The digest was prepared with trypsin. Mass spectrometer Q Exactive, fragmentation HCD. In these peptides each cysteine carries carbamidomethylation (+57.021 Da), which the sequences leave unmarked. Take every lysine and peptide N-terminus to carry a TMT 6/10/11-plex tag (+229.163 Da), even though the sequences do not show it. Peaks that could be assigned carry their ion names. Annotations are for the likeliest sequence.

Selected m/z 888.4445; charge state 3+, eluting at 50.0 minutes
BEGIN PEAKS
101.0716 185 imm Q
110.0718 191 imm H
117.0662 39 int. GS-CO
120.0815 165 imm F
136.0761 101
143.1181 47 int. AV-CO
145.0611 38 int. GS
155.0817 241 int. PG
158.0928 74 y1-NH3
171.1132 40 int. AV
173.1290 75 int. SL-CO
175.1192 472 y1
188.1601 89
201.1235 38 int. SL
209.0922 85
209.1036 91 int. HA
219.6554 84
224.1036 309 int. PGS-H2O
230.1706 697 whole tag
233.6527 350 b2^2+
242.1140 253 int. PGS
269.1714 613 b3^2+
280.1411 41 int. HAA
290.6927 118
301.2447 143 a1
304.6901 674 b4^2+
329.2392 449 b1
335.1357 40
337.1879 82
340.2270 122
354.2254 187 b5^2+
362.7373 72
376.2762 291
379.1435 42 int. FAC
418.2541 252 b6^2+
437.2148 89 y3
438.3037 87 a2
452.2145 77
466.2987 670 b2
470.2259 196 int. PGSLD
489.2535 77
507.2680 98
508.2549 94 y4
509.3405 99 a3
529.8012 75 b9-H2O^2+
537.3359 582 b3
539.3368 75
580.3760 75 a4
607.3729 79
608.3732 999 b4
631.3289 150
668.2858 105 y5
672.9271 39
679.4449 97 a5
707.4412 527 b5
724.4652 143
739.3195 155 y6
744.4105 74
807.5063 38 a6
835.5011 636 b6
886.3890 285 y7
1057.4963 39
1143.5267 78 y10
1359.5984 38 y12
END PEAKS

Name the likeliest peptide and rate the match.
1. VHAAVQPGSLDSESGIFACAFDR - 0.99

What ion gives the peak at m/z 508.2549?
That peak, m/z 508.2549, is y4: the last 4 residues (AFDR), charge 1+.